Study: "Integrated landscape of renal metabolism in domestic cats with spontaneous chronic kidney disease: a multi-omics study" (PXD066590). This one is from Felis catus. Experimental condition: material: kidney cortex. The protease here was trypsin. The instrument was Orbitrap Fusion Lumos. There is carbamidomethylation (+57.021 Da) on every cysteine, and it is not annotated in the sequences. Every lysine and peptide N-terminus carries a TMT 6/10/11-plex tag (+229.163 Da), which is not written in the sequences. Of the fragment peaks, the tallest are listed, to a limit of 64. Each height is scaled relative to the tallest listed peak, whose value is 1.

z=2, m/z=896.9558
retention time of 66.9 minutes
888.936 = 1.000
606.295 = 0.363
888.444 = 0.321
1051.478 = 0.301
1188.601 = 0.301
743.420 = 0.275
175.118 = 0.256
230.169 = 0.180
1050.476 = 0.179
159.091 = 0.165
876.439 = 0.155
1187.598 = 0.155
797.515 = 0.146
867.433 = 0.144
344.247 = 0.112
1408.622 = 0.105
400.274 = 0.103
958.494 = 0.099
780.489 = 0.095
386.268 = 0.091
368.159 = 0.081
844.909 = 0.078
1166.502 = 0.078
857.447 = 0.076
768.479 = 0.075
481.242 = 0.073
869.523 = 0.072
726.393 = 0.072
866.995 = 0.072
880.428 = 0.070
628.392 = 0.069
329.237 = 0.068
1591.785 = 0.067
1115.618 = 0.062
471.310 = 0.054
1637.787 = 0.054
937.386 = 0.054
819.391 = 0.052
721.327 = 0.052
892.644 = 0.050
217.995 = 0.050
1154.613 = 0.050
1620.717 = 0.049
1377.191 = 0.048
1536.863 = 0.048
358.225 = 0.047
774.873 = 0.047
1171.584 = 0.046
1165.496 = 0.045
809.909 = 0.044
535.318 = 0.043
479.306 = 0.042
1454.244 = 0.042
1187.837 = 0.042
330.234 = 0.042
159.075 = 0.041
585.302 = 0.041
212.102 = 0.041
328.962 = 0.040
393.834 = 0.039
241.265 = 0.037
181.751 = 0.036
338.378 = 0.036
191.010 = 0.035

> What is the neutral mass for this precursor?
1791.897 Da, calculated as (m/z − 1.00728) × 2.

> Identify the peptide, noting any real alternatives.
RLEDISEDSSWAR, 99%

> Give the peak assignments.
159.091 Imm-W; 175.118 y1; 230.169 whole tag; 386.268 b1; 585.302 b8-H2O 2+; 606.295 y5; 628.392 b3; 721.327 y6; 726.393 b4-NH3; 743.420 b4; 888.444 parent-NH3 2+; 937.386 y8; 1050.476 y9; 1165.496 y10; 1187.598 b8

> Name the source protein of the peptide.
Solute carrier family 5 member 2 (SLC5A2, A0ABI7Y3G9), residues 1067 to 1079.